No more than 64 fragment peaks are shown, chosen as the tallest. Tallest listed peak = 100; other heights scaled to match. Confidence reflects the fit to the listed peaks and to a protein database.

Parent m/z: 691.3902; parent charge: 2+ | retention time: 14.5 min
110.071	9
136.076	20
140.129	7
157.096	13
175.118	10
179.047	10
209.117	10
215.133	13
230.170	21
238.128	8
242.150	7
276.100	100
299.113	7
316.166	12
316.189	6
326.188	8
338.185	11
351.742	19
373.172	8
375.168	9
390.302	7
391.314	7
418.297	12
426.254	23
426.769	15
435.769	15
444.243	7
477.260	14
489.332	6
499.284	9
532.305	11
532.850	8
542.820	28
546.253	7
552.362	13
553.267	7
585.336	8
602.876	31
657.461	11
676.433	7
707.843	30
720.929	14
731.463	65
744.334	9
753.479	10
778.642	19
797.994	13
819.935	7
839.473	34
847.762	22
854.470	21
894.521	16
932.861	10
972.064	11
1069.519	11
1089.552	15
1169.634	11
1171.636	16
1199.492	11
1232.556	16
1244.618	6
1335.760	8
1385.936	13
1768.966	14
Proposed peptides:
#1 (+304.21)-LALEYIVPC(+57.02) - 0.90
#2 (+304.21)-IALEYIVPC(+57.02) - 0.10
The I/L forms fit the peaks equally well.
Mods: a TMTpro tag on the N-terminus and carbamidomethylation on C9 | Calculated monoisotopic mass: 1380.7648 Da | Precursor error: +0.8 ppm | Bond coverage: 7 of 8 | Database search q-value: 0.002 | Observed mass: 1380.766 Da | Specificity: one end was not made by the enzyme | Order not shown by the fragments: L3-E4
Matched peaks (first sequence): 136.076 Y immonium, 179.047 y1, 276.100 y2, 375.168 y3, 390.302 a1, 418.297 b1, 489.332 b2, 731.463 b4, 894.521 b5

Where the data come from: Source organism: Homo sapiens. Peptides were generated by digestion with trypsin. Mass spectrometer: Orbitrap Astral. Fragmentation method: HCD.